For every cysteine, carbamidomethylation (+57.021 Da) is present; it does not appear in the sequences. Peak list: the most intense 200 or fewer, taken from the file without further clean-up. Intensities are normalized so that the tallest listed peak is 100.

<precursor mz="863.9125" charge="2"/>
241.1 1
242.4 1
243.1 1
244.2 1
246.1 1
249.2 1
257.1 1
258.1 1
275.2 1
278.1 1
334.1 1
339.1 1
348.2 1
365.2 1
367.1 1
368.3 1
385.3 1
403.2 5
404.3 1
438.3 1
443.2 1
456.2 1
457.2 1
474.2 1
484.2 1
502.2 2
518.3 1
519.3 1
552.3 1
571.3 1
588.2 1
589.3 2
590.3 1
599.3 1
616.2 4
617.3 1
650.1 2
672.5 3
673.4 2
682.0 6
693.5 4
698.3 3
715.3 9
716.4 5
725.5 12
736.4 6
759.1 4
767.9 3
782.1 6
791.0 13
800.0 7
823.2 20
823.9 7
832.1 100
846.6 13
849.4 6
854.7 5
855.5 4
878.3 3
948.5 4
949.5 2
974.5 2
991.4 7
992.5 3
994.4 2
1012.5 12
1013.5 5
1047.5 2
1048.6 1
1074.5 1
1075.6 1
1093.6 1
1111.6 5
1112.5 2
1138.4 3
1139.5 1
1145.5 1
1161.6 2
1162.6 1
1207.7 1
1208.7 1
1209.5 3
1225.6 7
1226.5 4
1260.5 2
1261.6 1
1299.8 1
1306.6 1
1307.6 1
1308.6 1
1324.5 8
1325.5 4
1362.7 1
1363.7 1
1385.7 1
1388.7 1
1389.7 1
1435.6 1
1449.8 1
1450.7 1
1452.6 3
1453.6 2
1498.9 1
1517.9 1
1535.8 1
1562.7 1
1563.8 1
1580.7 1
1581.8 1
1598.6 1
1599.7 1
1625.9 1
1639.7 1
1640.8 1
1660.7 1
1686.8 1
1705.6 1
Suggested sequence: YNSHNVYIM[+15.9949]ADKQK
Conf.: confident, 99%
PTMs: oxidation on M9
Elemental formula: C75H115N21O24S
Calculated mass: 1725.8145 Da
Error: -2.3 ppm
Matched intensity: 39%
Measured neutral mass: 1725.810 Da
Marked peaks: {"403.2": "y3", "404.3": "y3 isotope", "589.3": "y5", "590.3": "y5 isotope", "616.2": "b5", "617.3": "b5 isotope", "682.0": "y11^2+", "698.3": "b6-NH3", "715.3": "b6", "716.4": "b6 isotope", "725.5": "y12^2+", "736.4": "y6", "791.0": "b13^2+", "849.4": "y7", "878.3": "b7", "991.4": "b8", "992.5": "b8 isotope", "1012.5": "y8", "1013.5": "y8 isotope", "1111.6": "y9", "1112.5": "y9 isotope", "1138.4": "b9", "1139.5": "b9 isotope", "1209.5": "b10", "1225.6": "y10", "1226.5": "y10 isotope", "1324.5": "b11", "1325.5": "b11 isotope", "1452.6": "b12", "1453.6": "b12 isotope"}

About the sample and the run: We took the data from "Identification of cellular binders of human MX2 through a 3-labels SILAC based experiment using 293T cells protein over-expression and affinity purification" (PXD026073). Sampled organism(s): Homo sapiens. The sample: strain: 293T; material: cell lysate; extract: streptavidin affinity purification. Proteins were digested with trypsin. Instrument = LTQ Orbitrap Velos. The fragment scans are low resolution (about ±0.5 m/z).